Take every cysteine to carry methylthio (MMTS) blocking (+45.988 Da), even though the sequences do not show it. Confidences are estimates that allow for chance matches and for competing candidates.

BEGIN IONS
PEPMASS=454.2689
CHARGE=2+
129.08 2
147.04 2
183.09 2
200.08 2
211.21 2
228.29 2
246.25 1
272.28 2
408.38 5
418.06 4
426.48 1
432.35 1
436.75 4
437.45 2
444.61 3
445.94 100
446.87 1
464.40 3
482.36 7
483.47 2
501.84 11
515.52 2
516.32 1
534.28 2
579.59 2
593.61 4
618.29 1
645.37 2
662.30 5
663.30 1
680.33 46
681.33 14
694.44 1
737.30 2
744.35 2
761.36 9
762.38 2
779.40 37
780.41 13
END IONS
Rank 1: KVSEAFVK (90%)
Mods: none | Formula: C42H70N10O12 | Monoisotopic mass: 906.5175 Da | Precursor error: +6.4 ppm | Explained intensity: 40% | Cleavages seen: 4 of 7 | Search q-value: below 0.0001 | Precursor neutral mass: 906.523 Da
Peak labels: 464.40 is y4 | 680.33 is y6 | 681.33 is y6 M+1 | 761.36 is b7 | 779.40 is y7 | 780.41 is y7 M+1

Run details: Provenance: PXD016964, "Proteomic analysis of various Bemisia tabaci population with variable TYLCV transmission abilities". The biological source of the sample is Bemisia tabaci. Sample conditions: material: whole adult insects; medium: cotton seedlings. The protein sample was treated with trypsin for digestion. Instrument used: LTQ Orbitrap Velos. Fragment m/z values are accurate only to about 0.5.